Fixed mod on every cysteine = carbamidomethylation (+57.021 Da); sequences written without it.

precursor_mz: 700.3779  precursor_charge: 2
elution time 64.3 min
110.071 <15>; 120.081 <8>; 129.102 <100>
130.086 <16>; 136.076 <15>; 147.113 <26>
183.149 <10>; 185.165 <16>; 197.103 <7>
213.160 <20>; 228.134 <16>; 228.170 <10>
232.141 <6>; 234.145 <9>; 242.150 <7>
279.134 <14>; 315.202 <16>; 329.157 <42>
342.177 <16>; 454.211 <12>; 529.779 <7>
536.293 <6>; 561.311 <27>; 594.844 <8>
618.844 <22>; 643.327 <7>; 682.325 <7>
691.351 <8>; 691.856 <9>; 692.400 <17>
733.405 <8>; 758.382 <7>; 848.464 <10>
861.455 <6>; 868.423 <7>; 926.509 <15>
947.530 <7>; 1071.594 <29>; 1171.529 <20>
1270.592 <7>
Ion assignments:
- y2, 279.134
- y6, 733.405
- y7, 861.455
- y9, 1071.594
- y9++, 536.293
- b3, 329.157
- b10++, 561.311
- b2-NH3, 197.103
- parent-NH3++, 691.856
- imm Y, 136.076
Proposed peptide: GRDPLQGIQRPY
Assignment confidence: tentative, 60%
Also possible: none close

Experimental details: Species of origin: Nematostella vectensis. Proteins were cut into peptides with trypsin. Instrument: Q Exactive; fragmentation: HCD.